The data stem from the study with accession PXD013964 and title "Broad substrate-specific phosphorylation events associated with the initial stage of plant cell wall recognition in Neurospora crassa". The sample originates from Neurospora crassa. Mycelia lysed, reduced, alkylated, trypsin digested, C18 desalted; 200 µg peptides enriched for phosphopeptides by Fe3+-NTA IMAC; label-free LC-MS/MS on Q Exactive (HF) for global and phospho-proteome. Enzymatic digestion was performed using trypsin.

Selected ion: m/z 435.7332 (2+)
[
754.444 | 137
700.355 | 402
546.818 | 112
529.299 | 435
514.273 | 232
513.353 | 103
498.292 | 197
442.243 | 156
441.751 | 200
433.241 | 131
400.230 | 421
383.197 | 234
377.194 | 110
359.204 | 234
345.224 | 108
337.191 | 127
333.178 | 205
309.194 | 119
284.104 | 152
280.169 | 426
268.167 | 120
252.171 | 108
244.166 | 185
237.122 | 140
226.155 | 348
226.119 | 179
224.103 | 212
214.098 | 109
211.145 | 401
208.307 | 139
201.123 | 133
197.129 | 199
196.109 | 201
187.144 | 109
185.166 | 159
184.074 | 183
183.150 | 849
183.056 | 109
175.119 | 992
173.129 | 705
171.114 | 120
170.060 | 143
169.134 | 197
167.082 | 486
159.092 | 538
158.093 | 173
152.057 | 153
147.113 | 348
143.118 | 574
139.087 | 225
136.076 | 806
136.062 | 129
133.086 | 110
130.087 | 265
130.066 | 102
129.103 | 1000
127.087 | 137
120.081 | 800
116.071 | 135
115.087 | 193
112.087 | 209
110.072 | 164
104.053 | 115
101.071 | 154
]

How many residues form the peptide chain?
Residue count: 7.

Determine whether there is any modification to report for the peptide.
None.

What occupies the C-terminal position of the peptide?
Residue: arginine (R).

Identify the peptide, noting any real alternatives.
AVWNPQR, 95%

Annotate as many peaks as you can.
101.07 is immonium Q; 112.09 is immonium R-NH3; 143.12 is a2; 158.09 is y1-NH3; 159.09 is immonium W; 171.11 is b2; 175.12 is y1; 400.23 is y3; 514.27 is y4; 700.36 is y5

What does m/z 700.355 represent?
That's y5 at m/z 700.355, in other words the last 5 residues (WNPQR), charge 1+.